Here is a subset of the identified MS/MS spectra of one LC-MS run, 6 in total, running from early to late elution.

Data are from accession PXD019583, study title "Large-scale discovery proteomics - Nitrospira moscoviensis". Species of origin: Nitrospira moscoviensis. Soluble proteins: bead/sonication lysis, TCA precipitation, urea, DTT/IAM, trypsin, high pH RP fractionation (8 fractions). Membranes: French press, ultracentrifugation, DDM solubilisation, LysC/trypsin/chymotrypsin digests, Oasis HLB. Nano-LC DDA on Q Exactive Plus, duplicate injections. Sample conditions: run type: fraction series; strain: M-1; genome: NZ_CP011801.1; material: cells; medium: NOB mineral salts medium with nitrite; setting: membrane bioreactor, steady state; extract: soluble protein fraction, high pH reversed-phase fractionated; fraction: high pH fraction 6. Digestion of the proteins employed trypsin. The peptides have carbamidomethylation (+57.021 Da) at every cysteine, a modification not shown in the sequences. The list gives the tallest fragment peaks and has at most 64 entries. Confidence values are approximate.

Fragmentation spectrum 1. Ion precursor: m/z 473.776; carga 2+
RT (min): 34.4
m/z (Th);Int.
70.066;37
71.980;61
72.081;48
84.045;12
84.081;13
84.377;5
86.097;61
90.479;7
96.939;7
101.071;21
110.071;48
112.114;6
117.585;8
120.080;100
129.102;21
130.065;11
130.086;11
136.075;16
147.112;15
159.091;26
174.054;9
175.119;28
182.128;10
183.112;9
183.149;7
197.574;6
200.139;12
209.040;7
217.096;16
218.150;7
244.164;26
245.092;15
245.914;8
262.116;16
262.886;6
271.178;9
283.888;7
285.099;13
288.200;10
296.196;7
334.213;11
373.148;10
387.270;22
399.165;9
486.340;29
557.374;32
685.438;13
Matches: {"FNQAVVLR": "almost certain"}
Identified fragments: y1 +R (175.119), y2 +L (288.200), y3 +V (387.270), y4 +V (486.340), y5 +A (557.374), y6 +Q (685.438), b2 +FN (262.116), y2-NH3 (271.178), b2-NH3 (245.092), b3-NH3 (373.148), imm(V) (72.081), imm(Q-NH3) (84.045), imm(L/I) (86.097), imm(Q) (101.071), imm(F) (120.080)

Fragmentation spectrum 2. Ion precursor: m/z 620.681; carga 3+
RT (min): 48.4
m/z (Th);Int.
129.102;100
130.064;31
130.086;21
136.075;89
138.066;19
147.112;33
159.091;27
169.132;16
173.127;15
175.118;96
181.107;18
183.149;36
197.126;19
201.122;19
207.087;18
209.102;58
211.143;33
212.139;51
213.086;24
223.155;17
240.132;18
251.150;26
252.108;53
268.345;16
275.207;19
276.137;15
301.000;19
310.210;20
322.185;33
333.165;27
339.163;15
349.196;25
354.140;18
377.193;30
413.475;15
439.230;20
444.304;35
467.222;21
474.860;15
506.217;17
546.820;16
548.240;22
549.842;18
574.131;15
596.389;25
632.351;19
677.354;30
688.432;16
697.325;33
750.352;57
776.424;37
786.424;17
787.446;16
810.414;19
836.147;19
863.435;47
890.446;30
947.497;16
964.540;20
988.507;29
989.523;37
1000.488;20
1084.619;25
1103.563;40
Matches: {"LSEHPIVPDYLAHIKK": "almost certain"}
Identified fragments: y1 +K (147.112), y2 +K (275.207), y5 +AHI (596.389), y9 (1084.619), b2 +LS (201.122), b4 +EH (467.222), b6 +PI (677.354), b7 +V (776.424), b9 +PD (988.507), y1-H2O (129.102), y1-NH3 (130.086), a2 (173.127), a4 (439.230), imm(Y) (136.075)

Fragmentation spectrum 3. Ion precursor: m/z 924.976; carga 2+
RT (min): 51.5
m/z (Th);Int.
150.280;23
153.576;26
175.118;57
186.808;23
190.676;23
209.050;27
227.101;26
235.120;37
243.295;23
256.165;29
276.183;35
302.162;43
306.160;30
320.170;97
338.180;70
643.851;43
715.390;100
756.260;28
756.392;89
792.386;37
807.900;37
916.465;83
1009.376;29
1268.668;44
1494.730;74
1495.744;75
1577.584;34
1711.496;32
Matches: {"ISHPEVEWRPIAQMR": "highly likely"}
Identified fragments: y1 +R (175.118), y2 +M (306.160), y6 (715.390), y12++ (756.392), b3 +ISH (338.180), b7 (792.386), y10-NH3 (1268.668), y12-NH3 (1494.730), b3-H2O (320.170), precursor-NH3++ (916.465), internal PE (227.101), internal HP (235.120), y12-NH3 13C (1495.744)

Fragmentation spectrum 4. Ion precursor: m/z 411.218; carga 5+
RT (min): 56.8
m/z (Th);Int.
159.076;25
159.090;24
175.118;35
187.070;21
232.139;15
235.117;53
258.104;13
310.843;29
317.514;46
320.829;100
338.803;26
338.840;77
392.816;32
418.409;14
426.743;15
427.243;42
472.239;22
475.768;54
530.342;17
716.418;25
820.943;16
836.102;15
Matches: {"ADAM[+15.9949]LLDLKDPHWLNRK": "highly likely"}
Identified fragments: y4 (530.342), y5 +W (716.418), y6++ +H (427.243), y7++ +P (475.768), y7+++ (317.514), b2 +AD (187.070), b3 +A (258.104), a2 (159.076), internal DLKD (472.239), imm(W) (159.090)

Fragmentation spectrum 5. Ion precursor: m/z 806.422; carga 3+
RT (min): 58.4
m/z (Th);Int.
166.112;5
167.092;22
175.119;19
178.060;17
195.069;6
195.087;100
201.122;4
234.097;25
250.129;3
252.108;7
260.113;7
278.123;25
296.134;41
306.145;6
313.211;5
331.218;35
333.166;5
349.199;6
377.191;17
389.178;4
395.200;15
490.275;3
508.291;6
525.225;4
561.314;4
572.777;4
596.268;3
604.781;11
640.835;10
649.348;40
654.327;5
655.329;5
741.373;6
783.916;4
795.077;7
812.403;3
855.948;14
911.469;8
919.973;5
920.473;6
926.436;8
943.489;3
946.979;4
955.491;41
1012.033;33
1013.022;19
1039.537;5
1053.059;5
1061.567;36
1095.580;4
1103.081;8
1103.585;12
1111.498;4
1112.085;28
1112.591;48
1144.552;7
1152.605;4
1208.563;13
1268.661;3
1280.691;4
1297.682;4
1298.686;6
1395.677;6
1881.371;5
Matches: {"GHTVIAQGQIDQILNASPQDRR": "highly likely"}
Identified fragments: y1 +R (175.119), y2 +R (331.218), y2++ (166.112), y11 (1297.682), y11++ (649.348), y15++ (855.948), y16++ +Q (919.973), y17++ +A (955.491), y18++ +I (1012.033), y19++ +V (1061.567), y20++ +T (1112.085), b2 +GH (195.087), b3 +T (296.134), b4 +V (395.200), b5 +I (508.291), y5-NH3 (654.327), y7-NH3 (812.403), y8-NH3 (926.436), y9-NH3 (1039.537), y10-NH3 (1152.605), y11-NH3++ (640.835), y12-NH3 (1395.677), y16-NH3++ (911.469), y17-NH3++ (946.979), y19-NH3++ (1053.059), y20-H2O++ (1103.081), y20-NH3++ (1103.585), b3-H2O (278.123), b4-H2O (377.191), b5-H2O (490.275), b6-H2O (561.314), a2 (167.092), internal TV (201.122), y16++ 13C (920.473), y20++ 13C (1112.591), y11 13C (1298.686)

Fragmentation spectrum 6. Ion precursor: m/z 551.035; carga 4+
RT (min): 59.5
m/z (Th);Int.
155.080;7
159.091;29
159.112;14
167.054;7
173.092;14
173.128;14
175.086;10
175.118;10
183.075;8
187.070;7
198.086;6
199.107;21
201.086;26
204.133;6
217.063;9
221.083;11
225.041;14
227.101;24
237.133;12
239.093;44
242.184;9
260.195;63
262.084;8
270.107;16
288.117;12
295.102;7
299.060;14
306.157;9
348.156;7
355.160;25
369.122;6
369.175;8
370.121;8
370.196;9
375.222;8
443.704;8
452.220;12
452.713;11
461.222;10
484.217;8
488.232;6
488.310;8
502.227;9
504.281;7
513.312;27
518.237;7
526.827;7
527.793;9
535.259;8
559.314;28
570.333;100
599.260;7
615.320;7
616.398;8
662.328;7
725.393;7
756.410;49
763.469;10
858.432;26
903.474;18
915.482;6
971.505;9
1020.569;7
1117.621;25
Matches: {"M[+15.9949]NTVHVGETVPEQFKLDLK": "almost certain"}
Identified fragments: y2 +LK (260.195), y3 +D (375.222), y4 +L (488.310), y5 +K (616.398), y6 +F (763.469), y8 +EQ (1020.569), y9 +P (1117.621), y9++ (559.314), b2 +M[+15.9949]N (262.084), b5 +TVH (599.260), y2-H2O (242.184), b2-CH4SO (198.086), b5-CH4SO (535.259), b7-H2O++ (369.175), b9-H2O++ (484.217)